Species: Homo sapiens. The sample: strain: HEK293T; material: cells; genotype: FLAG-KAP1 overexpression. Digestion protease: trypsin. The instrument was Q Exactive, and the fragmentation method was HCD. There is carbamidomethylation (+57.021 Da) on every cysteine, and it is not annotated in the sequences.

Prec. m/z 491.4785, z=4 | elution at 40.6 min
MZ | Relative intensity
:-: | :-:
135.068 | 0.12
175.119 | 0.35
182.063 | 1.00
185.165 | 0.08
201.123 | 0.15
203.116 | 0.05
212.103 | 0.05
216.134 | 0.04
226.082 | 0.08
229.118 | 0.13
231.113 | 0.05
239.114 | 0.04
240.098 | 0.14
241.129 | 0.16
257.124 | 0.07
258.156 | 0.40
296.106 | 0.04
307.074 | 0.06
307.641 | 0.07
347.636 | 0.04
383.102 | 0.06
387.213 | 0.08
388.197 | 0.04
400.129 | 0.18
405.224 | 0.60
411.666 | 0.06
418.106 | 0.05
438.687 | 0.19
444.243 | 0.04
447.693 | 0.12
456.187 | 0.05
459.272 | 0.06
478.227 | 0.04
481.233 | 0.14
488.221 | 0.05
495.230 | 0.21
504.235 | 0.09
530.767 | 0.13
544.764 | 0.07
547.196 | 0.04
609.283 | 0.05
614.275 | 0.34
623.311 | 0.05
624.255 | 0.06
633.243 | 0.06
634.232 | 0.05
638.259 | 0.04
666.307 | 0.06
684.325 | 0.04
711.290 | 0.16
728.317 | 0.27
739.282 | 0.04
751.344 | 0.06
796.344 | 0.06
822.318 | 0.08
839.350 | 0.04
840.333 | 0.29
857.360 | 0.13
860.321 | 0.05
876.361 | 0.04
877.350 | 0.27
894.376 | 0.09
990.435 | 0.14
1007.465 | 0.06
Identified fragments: nothing assigned
Potential peptides: none found
Measured neutral mass: 1961.885 Da